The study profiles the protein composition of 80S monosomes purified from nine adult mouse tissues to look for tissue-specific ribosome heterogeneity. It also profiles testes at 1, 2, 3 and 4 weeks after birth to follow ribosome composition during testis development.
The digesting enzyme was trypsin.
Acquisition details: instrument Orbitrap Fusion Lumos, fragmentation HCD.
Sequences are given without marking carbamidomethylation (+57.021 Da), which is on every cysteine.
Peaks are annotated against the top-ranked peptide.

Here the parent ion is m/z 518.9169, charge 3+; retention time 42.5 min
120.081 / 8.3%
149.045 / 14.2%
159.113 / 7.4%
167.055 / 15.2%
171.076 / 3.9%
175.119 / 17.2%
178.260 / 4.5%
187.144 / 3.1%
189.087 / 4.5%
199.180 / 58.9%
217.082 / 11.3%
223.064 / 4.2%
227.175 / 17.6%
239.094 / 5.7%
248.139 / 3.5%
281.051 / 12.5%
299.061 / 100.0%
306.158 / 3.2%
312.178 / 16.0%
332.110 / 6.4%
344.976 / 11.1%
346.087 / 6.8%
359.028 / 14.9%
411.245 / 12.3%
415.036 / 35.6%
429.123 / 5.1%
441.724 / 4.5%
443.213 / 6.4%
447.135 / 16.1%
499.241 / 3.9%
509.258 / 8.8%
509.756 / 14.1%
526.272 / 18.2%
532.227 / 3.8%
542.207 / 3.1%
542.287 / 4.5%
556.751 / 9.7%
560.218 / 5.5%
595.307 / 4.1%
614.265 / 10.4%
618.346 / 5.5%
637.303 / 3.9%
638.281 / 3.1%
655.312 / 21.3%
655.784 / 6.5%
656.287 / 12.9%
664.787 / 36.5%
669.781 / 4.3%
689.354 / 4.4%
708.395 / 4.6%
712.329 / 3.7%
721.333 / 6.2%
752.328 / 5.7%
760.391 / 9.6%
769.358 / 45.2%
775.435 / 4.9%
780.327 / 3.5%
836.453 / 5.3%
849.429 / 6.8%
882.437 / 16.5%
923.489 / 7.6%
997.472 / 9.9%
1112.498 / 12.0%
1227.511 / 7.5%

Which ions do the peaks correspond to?
175.119 → y1
312.178 → y2
411.245 → y3
526.272 → y4
655.312 → y5
769.358 → y6
882.437 → y7
441.724 → y7^2
997.472 → y8
499.241 → y8^2
1112.498 → y9
556.751 → y9^2
1227.511 → y10
614.265 → y10^2
664.787 → y11^2
721.333 → y12^2
227.175 → b2
637.303 → y5-H2O
638.281 → y5-NH3
752.328 → y6-NH3
655.784 → y11-H2O^2
712.329 → y12-H2O^2
199.180 → a2
189.087 → int(TD-CO)
217.082 → int(TD)
332.110 → int(TDD)
346.087 → int(DDD)
447.135 → int(TDDD)

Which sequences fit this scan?
LLTDDDLNEDVHR
Probability: 99%
Also possible: n/a